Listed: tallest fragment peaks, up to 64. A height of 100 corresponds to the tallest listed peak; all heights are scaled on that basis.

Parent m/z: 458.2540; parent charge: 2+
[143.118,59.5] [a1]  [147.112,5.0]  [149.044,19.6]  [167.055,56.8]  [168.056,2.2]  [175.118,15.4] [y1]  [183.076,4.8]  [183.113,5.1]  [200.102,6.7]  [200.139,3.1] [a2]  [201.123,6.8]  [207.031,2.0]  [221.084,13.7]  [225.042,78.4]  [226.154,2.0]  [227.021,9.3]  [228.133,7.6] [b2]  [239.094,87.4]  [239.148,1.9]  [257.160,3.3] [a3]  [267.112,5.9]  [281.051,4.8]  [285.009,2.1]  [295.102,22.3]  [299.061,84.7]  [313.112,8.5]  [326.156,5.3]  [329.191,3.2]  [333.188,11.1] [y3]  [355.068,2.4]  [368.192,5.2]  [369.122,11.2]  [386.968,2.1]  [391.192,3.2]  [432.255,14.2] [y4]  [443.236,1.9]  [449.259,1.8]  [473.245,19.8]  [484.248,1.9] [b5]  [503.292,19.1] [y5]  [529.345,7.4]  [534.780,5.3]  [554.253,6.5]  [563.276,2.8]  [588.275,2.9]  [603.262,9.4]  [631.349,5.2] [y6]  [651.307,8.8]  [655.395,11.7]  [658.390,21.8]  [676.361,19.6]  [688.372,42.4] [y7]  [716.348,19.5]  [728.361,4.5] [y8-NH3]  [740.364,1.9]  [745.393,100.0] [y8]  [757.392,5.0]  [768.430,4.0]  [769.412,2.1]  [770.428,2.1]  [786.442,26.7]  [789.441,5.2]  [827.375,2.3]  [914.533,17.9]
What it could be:
#1 (+57.02)-LGGQAVGTR [likely]
Precursor neutral mass: 914.493 Da

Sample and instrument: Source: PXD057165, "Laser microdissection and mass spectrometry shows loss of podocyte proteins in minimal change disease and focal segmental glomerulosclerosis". Species: Homo sapiens. Experimental condition: material: kidney glomeruli (laser-microdissected, FFPE biopsy); clinical group: control (time zero kidney transplant). Protein digestion was performed with trypsin. What were the spectra measured on? Q Exactive.